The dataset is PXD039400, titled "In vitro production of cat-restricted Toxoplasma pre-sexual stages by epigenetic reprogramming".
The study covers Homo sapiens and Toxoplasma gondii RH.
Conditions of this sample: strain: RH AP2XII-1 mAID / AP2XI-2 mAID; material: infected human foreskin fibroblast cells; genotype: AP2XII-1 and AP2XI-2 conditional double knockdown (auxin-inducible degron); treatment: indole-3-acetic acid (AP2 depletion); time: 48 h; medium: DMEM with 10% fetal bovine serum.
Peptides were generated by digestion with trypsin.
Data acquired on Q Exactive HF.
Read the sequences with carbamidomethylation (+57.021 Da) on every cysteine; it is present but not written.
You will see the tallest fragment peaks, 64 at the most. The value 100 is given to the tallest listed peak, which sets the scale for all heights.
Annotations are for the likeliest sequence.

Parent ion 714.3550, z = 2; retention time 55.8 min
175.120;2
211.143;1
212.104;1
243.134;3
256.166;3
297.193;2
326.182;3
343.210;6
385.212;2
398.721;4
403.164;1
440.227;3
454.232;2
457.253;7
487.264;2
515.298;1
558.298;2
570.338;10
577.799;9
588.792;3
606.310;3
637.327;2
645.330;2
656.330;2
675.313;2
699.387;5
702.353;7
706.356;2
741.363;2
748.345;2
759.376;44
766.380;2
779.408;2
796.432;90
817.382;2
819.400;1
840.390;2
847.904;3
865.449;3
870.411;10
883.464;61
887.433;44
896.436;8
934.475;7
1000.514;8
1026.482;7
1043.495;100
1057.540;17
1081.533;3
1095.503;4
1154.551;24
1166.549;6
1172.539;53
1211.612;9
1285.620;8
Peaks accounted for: y1 175.120, internal NP 212.104, internal LE 243.134, b3 256.166, y3-NH3 326.182, y3 343.210, b4 385.212, y7²⁺ 398.721, internal LEC 403.164, y4-NH3 440.227, internal PEIN 454.232, y4 457.253, y5 570.338, y6 699.387, y7-NH3 779.408, y7 796.432, y8-H2O 865.449, y8 883.464, y9 1043.495, y10 1172.539, y11 1285.620
Proposed sequence: AALECSPEINPAR
Confidence: confident
Chemical formula: C59H98N18O21S; Calculated monoisotopic mass: 1426.6875 Da; Precursor mass error: +5.6 ppm; Bond coverage: 10 of 12; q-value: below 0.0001; Observed mass: 1426.695 Da; Order taken from the database: P11-A12